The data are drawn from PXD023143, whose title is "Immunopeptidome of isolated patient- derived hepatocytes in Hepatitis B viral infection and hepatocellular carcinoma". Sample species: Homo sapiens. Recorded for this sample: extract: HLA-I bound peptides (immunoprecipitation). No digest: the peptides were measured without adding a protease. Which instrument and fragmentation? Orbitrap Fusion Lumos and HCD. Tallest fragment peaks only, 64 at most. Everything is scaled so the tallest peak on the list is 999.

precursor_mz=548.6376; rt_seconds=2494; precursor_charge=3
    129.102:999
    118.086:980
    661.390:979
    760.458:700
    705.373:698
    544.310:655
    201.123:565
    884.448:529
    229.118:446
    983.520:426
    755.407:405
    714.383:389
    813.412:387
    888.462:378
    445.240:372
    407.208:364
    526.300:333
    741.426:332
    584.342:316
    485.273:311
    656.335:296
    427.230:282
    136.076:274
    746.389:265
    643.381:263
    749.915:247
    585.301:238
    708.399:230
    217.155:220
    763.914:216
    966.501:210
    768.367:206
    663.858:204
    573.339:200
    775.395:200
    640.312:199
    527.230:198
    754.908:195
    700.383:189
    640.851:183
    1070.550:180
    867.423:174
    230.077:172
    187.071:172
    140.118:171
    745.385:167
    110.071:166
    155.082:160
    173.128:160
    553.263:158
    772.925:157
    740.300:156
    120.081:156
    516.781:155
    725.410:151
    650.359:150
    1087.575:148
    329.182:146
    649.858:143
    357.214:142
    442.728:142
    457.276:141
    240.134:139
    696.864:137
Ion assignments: {"118.086": "y1", "661.390": "y7", "760.458": "y8", "705.373": "b14-H2O^2+", "201.123": "a2", "884.448": "b8", "229.118": "b2", "983.520": "b9", "755.407": "b15-NH3^2+", "714.383": "b14^2+", "813.412": "b7", "407.208": "b7^2+", "584.342": "b5", "485.273": "b4", "643.381": "y7-H2O", "708.399": "y14^2+", "217.155": "y2", "763.914": "b15^2+", "663.858": "b13^2+", "754.908": "b15-H2O^2+", "1070.550": "b10", "867.423": "b8-NH3", "230.077": "int(ND)", "187.071": "int(DA)", "772.925": "y15^2+", "329.182": "int(GATV)", "357.214": "b3", "442.728": "b8^2+", "457.276": "a4"}
Proposed peptides: {"VEKQVNDAVSKGATVV": 0.99}
Elemental formula: C70H122N20O25; Calculated mass: 1642.8890 Da; Precursor mass error: +1.2 ppm; Matched intensity: 54%; Cleavages seen: 12 of 15; Protein match: Succinate-semialdehyde dehydrogenase, mitochondrial (ALDH5A1, P51649); Position in protein: 392-407; Organism: Homo sapiens; Neutral mass: 1642.891 Da